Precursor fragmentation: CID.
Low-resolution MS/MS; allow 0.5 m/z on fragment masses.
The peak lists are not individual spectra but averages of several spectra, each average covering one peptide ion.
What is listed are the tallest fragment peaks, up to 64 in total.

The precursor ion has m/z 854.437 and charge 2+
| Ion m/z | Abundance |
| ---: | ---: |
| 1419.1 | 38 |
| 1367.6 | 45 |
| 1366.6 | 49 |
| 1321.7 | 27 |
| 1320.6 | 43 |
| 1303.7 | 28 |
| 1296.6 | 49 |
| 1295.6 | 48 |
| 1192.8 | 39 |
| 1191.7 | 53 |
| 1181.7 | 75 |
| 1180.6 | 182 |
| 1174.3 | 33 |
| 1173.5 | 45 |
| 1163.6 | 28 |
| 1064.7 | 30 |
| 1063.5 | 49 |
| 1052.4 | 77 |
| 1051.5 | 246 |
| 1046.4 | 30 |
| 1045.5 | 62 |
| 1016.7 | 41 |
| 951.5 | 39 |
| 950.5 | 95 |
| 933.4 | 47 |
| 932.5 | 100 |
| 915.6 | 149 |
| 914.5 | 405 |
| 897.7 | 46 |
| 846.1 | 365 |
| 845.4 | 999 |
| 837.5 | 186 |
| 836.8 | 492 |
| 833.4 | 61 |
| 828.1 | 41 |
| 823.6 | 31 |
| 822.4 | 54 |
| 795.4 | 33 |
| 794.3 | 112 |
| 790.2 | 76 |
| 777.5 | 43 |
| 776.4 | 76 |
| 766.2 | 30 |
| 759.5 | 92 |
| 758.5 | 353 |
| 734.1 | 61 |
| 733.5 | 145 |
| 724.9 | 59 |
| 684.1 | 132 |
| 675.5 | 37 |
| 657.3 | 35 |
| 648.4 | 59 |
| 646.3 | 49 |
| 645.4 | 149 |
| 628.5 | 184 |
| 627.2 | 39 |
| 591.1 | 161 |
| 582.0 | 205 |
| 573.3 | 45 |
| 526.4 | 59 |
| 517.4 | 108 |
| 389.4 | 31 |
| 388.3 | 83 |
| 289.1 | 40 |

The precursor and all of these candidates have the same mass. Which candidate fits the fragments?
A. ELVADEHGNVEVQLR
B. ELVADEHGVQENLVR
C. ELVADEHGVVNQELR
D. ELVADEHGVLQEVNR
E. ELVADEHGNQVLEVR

Which one? D, ELVADEHGVLQEVNR.

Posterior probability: 99%
Peak assignments: 845.4 = parent-H2O++ | 914.5 = y8 | 758.5 = y6 | 1051.5 = y9 | 582.0 = y10-H2O++ | 1180.6 = y10 | 591.1 = y10++ | 645.4 = y5 | 915.6 = y8 isotope | 733.5 = y13++ | 684.1 = y12++ | 794.3 = b7 | 517.4 = y4 | 932.5 = b9-H2O | 950.5 = b9 | 759.5 = y6 isotope | 388.3 = y3 | 1052.4 = y9 isotope | 776.4 = b7-H2O | 1181.7 = y10 isotope | 1045.5 = b10-H2O | 833.4 = b8-H2O | 526.4 = y9++ | 648.4 = y11++ | 1191.7 = b11 | 646.3 = y5 isotope | 1063.5 = b10 | 1296.6 = y11 isotope | 1295.6 = y11 | 933.4 = b9-H2O isotope | 1320.6 = b12 | 777.5 = b7-H2O isotope | 289.1 = y2 | 951.5 = b9 isotope | 1192.8 = b11 isotope | 657.3 = b6 | 795.4 = b7 isotope | 389.4 = y3 isotope | 1046.4 = b10-H2O isotope | 1064.7 = b10 isotope | 1303.7 = b12-NH3 | 1321.7 = b12 isotope